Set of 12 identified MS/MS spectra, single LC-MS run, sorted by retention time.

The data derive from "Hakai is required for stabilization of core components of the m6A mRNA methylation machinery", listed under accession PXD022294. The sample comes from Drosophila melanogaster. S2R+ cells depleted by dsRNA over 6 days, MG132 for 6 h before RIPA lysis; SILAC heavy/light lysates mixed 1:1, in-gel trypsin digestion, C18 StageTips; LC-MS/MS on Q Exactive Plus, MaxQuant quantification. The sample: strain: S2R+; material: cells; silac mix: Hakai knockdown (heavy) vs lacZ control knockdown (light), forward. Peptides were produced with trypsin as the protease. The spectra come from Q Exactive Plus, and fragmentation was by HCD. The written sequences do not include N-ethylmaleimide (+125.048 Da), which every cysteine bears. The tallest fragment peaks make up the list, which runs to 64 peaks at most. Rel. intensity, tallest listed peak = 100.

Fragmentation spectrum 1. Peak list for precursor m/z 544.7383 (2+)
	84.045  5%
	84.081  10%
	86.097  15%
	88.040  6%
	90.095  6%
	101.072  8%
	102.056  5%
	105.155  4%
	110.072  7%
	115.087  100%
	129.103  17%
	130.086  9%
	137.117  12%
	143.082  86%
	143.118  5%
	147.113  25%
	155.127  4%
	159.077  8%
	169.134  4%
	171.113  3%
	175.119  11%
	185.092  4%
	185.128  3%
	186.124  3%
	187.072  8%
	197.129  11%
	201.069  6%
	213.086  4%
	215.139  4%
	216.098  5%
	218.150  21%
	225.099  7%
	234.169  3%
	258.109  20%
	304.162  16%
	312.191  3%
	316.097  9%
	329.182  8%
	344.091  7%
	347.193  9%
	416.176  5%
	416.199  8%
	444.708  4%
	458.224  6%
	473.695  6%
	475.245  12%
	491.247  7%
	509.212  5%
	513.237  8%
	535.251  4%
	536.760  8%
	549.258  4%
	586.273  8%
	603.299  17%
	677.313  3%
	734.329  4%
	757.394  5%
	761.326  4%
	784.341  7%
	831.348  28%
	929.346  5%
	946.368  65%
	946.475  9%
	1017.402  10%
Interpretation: AADCQQEAK (99%)
Theoretical neutral mass: 1087.4604 Da
Error: +1.5 ppm
What each peak is:
  147.113 y(1)+
  218.150 y(2)+
  347.193 y(3)+
  143.082 b(2)+
  258.109 b(3)+
  129.103 y(1)-H2O+
  130.086 y(1)-NH3+
  329.182 y(3)-H2O+
  458.224 y(4)-NH3+
  115.087 a(2)+
  159.077 int. AD-CO
  187.072 int. AD
  316.097 int. DC-CO
  344.091 int. DC
  84.045 immonium E-H2O
  84.081 immonium K-NH3
  88.040 immonium D
  101.072 immonium Q
  102.056 immonium E

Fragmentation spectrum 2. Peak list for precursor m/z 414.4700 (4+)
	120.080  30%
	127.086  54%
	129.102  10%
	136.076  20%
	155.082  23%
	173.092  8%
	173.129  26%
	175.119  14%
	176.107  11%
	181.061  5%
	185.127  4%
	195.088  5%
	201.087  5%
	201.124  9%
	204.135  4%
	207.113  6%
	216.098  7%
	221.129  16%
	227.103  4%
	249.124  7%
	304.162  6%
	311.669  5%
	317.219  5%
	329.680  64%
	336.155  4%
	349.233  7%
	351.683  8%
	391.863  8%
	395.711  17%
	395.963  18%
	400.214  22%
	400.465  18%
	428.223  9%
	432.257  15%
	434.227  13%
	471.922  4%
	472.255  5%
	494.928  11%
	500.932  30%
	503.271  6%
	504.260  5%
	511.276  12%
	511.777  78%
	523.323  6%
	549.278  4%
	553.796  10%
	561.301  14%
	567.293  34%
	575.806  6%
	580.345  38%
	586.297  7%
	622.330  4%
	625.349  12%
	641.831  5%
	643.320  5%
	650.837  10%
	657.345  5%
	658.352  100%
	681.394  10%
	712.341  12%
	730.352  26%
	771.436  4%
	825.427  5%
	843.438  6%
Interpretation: GPSLGHTAYIPEKER (99%)
Theoretical neutral mass: 1653.8475 Da
Error: +2.1 ppm
What each peak is:
  175.119 y(1)+
  304.162 y(2)+
  432.257 y(3)+
  561.301 y(4)+
  658.352 y(5)+
  329.680 y(5)++
  771.436 y(6)+
  503.271 y(8)++
  553.796 y(9)++
  622.330 y(10)++
  650.837 y(11)++
  434.227 y(11)+++
  471.922 y(12)+++
  500.932 y(13)+++
  400.214 y(14)++++
  155.082 b(2)+
  549.278 b(6)+
  641.831 y(11)-H2O++
  127.086 a(2)+
  173.092 int. TA
  173.129 int. SL-CO
  195.088 int. GH
  201.124 int. SL
  227.103 int. PE
  336.155 int. TAY
  136.076 immonium Y
  400.465 y(14)++++ iso1
  472.255 y(12)+++ iso1

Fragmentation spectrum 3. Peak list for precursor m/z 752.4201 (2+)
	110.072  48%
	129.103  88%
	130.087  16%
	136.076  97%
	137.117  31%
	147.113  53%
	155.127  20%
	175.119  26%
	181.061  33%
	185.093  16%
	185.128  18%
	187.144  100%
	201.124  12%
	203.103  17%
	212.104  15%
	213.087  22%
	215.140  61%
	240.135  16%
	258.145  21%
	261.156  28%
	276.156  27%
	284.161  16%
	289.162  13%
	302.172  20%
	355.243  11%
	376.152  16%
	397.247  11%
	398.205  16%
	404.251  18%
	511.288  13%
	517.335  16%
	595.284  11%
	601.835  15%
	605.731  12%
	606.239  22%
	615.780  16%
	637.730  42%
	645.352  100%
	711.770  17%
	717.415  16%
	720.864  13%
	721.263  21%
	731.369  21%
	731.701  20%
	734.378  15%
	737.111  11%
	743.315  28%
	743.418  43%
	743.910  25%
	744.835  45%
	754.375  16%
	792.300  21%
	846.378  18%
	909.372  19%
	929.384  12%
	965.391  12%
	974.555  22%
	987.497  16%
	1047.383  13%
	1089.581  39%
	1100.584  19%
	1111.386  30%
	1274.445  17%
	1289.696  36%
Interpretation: TLSIDEKAEIKEK (99%)
Theoretical neutral mass: 1502.8192 Da
Error: +4.3 ppm
What each peak is:
  147.113 y(1)+
  276.156 y(2)+
  404.251 y(3)+
  517.335 y(4)+
  717.415 y(6)+
  974.555 y(8)+
  1089.581 y(9)+
  601.835 y(10)++
  1289.696 y(11)+
  645.352 y(11)++
  215.140 b(2)+
  302.172 b(3)+
  987.497 b(9)+
  1100.584 b(10)+
  129.103 y(1)-H2O+
  130.087 y(1)-NH3+
  258.145 y(2)-H2O+
  284.161 b(3)-H2O+
  397.247 b(4)-H2O+
  187.144 a(2)+
  743.418 precursor-H2O++
  743.910 precursor-NH3++
  201.124 int. LS

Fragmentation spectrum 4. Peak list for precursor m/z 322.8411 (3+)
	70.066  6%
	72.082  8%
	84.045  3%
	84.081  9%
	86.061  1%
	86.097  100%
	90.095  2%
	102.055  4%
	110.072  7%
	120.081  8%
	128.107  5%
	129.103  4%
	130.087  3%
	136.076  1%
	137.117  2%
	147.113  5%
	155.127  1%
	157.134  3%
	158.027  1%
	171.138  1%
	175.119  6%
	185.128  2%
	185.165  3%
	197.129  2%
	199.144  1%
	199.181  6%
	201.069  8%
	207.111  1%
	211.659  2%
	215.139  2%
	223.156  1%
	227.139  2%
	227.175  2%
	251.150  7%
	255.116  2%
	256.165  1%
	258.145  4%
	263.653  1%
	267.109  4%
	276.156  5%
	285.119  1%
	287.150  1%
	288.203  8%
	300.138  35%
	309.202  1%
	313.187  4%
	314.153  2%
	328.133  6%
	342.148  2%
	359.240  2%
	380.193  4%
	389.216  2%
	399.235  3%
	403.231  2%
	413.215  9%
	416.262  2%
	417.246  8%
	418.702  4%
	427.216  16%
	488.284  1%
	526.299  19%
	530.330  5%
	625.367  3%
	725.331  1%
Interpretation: LCVLHEK (99%)
Theoretical neutral mass: 965.5004 Da
Error: +1.1 ppm
What each peak is:
  147.113 y(1)+
  276.156 y(2)+
  413.215 y(3)+
  207.111 y(3)++
  526.299 y(4)+
  263.653 y(4)++
  625.367 y(5)+
  313.187 y(5)++
  427.216 y(6)++
  342.148 b(2)+
  129.103 y(1)-H2O+
  130.087 y(1)-NH3+
  258.145 y(2)-H2O+
  418.702 y(6)-NH3++
  314.153 a(2)+
  223.156 int. LH-CO
  251.150 int. LH
  267.109 int. HE
  300.138 int. CV-CO
  328.133 int. CV
  380.193 int. LHE
  72.082 immonium V
  84.045 immonium E-H2O
  84.081 immonium K-NH3
  86.097 immonium L/I
  102.055 immonium E
  110.072 immonium H

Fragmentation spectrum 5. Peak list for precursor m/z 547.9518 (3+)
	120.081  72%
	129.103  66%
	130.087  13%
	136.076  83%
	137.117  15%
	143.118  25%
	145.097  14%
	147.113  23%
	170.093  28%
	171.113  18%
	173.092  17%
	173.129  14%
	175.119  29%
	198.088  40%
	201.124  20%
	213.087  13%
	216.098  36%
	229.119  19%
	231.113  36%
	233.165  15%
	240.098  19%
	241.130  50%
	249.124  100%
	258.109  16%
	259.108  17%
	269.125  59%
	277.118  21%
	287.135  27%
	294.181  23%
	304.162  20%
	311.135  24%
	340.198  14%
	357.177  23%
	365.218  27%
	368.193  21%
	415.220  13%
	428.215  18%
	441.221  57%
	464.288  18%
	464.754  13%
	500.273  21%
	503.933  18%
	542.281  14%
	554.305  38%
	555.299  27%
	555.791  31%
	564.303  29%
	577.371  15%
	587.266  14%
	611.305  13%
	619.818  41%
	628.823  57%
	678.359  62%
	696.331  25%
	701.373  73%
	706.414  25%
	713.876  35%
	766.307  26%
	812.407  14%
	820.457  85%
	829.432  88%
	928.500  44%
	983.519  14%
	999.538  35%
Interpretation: GGTAVEQAVQFIHER (99%)
Theoretical neutral mass: 1640.8271 Da
Error: +4.0 ppm
What each peak is:
  175.119 y(1)+
  304.162 y(2)+
  441.221 y(3)+
  554.305 y(4)+
  701.373 y(5)+
  829.432 y(6)+
  415.220 y(6)++
  928.500 y(7)+
  464.754 y(7)++
  999.538 y(8)+
  500.273 y(8)++
  564.303 y(9)++
  628.823 y(10)++
  678.359 y(11)++
  713.876 y(12)++
  216.098 b(3)+
  287.135 b(4)+
  812.407 y(6)-NH3+
  555.299 y(9)-H2O++
  555.791 y(9)-NH3++
  619.818 y(10)-H2O++
  198.088 b(3)-H2O+
  269.125 b(4)-H2O+
  368.193 b(5)-H2O+
  696.331 b(8)-H2O+
  143.118 int. AV-CO
  145.097 int. TA-CO
  171.113 int. AV
  173.092 int. TA
  201.124 int. VE-CO
  229.119 int. VE
  240.098 int. EQ-H2O
  258.109 int. EQ
  357.177 int. VEQ
  428.215 int. AVEQ
  120.081 immonium F

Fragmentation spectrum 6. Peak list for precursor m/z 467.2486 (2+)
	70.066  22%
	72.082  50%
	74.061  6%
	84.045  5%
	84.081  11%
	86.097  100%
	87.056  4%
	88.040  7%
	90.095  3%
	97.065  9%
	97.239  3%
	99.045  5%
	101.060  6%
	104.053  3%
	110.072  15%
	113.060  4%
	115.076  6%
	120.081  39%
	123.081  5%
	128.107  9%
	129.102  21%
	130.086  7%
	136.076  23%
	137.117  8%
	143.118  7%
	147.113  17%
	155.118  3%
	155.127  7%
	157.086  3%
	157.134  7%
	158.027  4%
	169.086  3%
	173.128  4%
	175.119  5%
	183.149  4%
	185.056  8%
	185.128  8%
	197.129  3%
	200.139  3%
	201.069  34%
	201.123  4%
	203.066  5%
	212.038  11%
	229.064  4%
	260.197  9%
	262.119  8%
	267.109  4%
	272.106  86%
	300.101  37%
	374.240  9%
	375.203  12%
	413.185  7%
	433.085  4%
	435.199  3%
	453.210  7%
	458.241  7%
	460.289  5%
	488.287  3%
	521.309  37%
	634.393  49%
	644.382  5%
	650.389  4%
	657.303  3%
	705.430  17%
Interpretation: CAIFNIK (99%)
Theoretical neutral mass: 932.4790 Da
Error: +3.9 ppm
What each peak is:
  147.113 y(1)+
  260.197 y(2)+
  374.240 y(3)+
  521.309 y(4)+
  634.393 y(5)+
  705.430 y(6)+
  300.101 b(2)+
  413.185 b(3)+
  129.102 y(1)-H2O+
  130.086 y(1)-NH3+
  201.069 a(1)+
  272.106 a(2)+
  458.241 precursor-H2O++
  157.134 int. AI-CO
  185.128 int. AI
  262.119 int. FN
  375.203 int. IFN
  488.287 int. IFNI
  84.081 immonium K-NH3
  86.097 immonium L/I
  87.056 immonium N
  120.081 immonium F

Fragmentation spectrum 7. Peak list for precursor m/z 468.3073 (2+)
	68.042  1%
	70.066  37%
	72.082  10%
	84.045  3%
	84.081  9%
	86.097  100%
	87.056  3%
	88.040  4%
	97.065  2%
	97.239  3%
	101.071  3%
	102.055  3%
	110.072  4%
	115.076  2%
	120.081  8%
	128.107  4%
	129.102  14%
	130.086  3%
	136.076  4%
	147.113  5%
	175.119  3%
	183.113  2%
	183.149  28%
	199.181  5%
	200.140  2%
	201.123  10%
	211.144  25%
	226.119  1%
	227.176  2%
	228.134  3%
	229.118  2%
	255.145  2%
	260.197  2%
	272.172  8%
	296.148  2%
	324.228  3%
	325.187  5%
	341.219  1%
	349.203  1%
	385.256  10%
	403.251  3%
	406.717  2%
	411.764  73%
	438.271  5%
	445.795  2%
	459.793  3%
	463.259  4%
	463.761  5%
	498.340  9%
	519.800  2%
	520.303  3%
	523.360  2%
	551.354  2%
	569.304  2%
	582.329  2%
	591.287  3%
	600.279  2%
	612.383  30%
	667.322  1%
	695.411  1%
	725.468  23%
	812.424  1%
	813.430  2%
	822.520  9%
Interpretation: LPLNILPR (99%)
Theoretical neutral mass: 934.5964 Da
Error: +3.9 ppm
What each peak is:
  175.119 y(1)+
  272.172 y(2)+
  385.256 y(3)+
  498.340 y(4)+
  612.383 y(5)+
  725.468 y(6)+
  822.520 y(7)+
  411.764 y(7)++
  211.144 b(2)+
  324.228 b(3)+
  438.271 b(4)+
  551.354 b(5)+
  255.145 y(2)-NH3+
  403.251 y(7)-NH3++
  183.149 a(2)+
  523.360 a(5)+
  459.793 precursor-NH3++
  199.181 int. IL-CO
  200.140 int. LN-CO
  227.176 int. IL
  228.134 int. LN
  325.187 int. PLN
  341.219 int. LNI
  70.066 immonium P
  86.097 immonium L/I
  87.056 immonium N

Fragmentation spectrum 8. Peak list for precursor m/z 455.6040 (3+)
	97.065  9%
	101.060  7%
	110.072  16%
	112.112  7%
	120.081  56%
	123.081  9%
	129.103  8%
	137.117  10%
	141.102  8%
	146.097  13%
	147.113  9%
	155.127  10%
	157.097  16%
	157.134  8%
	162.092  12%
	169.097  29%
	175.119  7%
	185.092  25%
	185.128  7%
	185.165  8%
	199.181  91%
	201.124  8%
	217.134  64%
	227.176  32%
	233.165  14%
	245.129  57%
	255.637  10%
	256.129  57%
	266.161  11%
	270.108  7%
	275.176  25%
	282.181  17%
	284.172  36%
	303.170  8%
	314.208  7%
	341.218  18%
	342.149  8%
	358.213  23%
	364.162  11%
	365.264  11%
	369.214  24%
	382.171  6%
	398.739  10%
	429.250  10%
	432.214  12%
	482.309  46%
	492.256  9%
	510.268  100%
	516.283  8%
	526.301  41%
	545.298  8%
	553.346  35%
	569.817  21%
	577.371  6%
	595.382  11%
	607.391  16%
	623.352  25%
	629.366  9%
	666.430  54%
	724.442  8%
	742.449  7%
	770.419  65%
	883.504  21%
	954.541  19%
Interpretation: LLSPAIFLPEHK (99%)
Theoretical neutral mass: 1363.7864 Da
Error: +2.8 ppm
What each peak is:
  147.113 y(1)+
  284.172 y(2)+
  510.268 y(4)+
  255.637 y(4)++
  623.352 y(5)+
  770.419 y(6)+
  883.504 y(7)+
  954.541 y(8)+
  526.301 y(9)++
  569.817 y(10)++
  227.176 b(2)+
  314.208 b(3)+
  595.382 b(6)+
  742.449 b(7)+
  129.103 y(1)-H2O+
  266.161 y(2)-H2O+
  492.256 y(4)-H2O+
  303.170 y(5)-H2O++
  577.371 b(6)-H2O+
  724.442 b(7)-H2O+
  199.181 a(2)+
  141.102 int. PA-CO
  157.097 int. SP-CO
  157.134 int. AI-CO
  169.097 int. PA
  185.092 int. SP
  185.128 int. AI
  201.124 int. LS
  256.129 int. SPA
  282.181 int. PAI
  358.213 int. FLP
  364.162 int. PEH
  369.214 int. LSPA
  429.250 int. PAIF
  110.072 immonium H
  120.081 immonium F

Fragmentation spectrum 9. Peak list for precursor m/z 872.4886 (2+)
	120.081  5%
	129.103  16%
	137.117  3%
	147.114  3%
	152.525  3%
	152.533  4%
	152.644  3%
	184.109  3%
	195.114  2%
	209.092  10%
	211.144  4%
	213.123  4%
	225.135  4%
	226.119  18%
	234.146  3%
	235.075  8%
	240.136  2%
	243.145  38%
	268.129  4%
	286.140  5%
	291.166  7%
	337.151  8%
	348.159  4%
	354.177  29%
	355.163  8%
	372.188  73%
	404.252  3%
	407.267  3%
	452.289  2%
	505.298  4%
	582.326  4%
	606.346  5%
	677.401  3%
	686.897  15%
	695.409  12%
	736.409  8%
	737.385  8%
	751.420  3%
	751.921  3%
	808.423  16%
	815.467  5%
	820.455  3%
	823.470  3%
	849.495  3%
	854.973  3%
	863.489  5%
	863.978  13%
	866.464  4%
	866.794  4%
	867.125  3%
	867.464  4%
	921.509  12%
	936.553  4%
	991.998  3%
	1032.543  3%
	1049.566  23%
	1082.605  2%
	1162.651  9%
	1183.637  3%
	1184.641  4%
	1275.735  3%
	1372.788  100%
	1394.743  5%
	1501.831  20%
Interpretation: NKEPLIQIAMTTLGSK (99%)
Theoretical neutral mass: 1742.9601 Da
Error: +1.5 ppm
What each peak is:
  147.114 y(1)+
  234.146 y(2)+
  291.166 y(3)+
  404.252 y(4)+
  505.298 y(5)+
  606.346 y(6)+
  737.385 y(7)+
  808.423 y(8)+
  921.509 y(9)+
  1049.566 y(10)+
  1162.651 y(11)+
  1275.735 y(12)+
  1372.788 y(13)+
  686.897 y(13)++
  1501.831 y(14)+
  751.420 y(14)++
  815.467 y(15)++
  243.145 b(2)+
  372.188 b(3)+
  582.326 b(5)+
  695.409 b(6)+
  823.470 b(7)+
  936.553 b(8)+
  129.103 y(1)-H2O+
  1032.543 y(10)-NH3+
  225.135 b(2)-H2O+
  226.119 b(2)-NH3+
  354.177 b(3)-H2O+
  355.163 b(3)-NH3+
  677.401 b(6)-H2O+
  863.489 precursor-H2O++
  863.978 precursor-NH3++
  211.144 int. PL
  452.289 int. PLIQ
  751.921 y(14)++ iso1

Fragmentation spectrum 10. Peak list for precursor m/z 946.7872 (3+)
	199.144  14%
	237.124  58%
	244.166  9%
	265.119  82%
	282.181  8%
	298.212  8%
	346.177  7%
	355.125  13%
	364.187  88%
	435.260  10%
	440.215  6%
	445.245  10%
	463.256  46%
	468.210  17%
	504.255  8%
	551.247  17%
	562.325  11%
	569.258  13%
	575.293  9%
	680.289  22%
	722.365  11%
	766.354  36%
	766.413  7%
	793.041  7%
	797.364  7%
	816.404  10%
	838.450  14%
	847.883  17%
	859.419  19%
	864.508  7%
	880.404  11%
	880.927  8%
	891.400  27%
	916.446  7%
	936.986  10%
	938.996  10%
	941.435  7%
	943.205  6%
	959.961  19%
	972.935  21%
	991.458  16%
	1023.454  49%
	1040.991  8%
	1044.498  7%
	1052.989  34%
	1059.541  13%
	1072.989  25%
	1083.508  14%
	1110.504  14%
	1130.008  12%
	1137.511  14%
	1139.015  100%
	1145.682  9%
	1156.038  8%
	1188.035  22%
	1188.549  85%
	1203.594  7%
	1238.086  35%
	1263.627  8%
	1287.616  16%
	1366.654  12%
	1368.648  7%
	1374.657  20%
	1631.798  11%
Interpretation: TYVVVGDGESAEGSIWESLHFAGHYK (99%)
Theoretical neutral mass: 2837.3297 Da
Error: +3.6 ppm
What each peak is:
  504.255 y(4)+
  575.293 y(5)+
  722.365 y(6)+
  859.419 y(7)+
  1059.541 y(9)+
  1374.657 y(11)+
  1631.798 y(14)+
  816.404 y(14)++
  880.927 y(15)++
  916.446 y(16)++
  959.961 y(17)++
  1052.989 y(19)++
  1110.504 y(20)++
  1139.015 y(21)++
  1188.549 y(22)++
  1238.086 y(23)++
  1287.616 y(24)++
  265.119 b(2)+
  364.187 b(3)+
  463.256 b(4)+
  562.325 b(5)+
  1130.008 y(21)-H2O++
  346.177 b(3)-H2O+
  445.245 b(4)-H2O+
  237.124 a(2)+
  435.260 a(4)+
  199.144 int. VV
  298.212 int. VVV

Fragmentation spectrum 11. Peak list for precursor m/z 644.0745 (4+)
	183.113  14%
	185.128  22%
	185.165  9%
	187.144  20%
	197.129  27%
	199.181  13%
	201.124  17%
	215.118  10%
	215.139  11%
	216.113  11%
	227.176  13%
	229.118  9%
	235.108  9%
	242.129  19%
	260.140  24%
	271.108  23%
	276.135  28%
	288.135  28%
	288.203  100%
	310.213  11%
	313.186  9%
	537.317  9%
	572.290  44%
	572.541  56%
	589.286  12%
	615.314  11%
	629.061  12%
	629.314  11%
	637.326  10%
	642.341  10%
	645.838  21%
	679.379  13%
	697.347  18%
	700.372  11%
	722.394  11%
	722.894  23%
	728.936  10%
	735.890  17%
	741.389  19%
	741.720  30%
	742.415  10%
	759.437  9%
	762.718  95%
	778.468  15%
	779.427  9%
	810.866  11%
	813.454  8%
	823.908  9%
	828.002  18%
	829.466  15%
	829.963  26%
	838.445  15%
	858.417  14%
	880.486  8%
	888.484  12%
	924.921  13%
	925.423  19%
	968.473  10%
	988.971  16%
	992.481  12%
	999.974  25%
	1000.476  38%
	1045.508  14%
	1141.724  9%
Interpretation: WTPVIKDIM[+15.9949]EDCIEDKLDLR (90%)
Theoretical neutral mass: 2572.2553 Da
Error: +5.3 ppm
What each peak is:
  288.203 y(2)+
  759.437 y(6)+
  888.484 y(7)+
  810.866 y(12)++
  924.921 y(14)++
  988.971 y(15)++
  1045.508 y(16)++
  697.347 y(16)+++
  762.718 y(18)+++
  572.290 y(18)++++
  288.135 b(2)+
  615.314 b(10)++
  742.415 y(6)-NH3+
  260.140 a(2)+
  310.213 int. PVI
  572.541 y(18)++++ iso1
  925.423 y(14)++ iso1

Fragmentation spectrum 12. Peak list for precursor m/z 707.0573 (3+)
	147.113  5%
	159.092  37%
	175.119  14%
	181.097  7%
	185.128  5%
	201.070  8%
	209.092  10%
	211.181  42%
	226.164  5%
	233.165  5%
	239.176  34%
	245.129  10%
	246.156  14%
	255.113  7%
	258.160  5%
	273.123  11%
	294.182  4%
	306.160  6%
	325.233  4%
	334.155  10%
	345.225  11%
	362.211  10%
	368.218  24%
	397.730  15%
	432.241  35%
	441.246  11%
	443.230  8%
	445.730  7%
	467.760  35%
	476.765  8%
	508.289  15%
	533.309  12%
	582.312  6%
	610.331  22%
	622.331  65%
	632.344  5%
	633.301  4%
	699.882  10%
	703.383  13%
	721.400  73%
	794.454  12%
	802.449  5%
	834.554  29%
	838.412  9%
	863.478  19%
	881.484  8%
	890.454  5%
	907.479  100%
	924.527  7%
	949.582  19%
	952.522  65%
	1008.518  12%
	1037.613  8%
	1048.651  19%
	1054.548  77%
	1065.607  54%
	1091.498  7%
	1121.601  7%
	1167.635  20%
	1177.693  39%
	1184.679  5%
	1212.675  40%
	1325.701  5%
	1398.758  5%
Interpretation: DRPLGALASALFWVNYVAR (99%)
Theoretical neutral mass: 2118.1374 Da
Error: +6.0 ppm
What each peak is:
  175.119 y(1)+
  246.156 y(2)+
  345.225 y(3)+
  508.289 y(4)+
  622.331 y(5)+
  721.400 y(6)+
  907.479 y(7)+
  1054.548 y(8)+
  1167.635 y(9)+
  1325.701 y(11)+
  610.331 b(6)+
  362.211 b(7)++
  794.454 b(8)+
  397.730 b(8)++
  881.484 b(9)+
  441.246 b(9)++
  952.522 b(10)+
  476.765 b(10)++
  1065.607 b(11)+
  533.309 b(11)++
  1212.675 b(12)+
  1398.758 b(13)+
  699.882 b(13)++
  890.454 y(7)-NH3+
  445.730 y(7)-NH3++
  863.478 b(9)-H2O+
  432.241 b(9)-H2O++
  467.760 b(10)-H2O++
  924.527 a(10)+
  1037.613 a(11)+
  1184.679 a(12)+
  185.128 int. AL
  306.160 int. FW-CO
  334.155 int. FW
  159.092 immonium W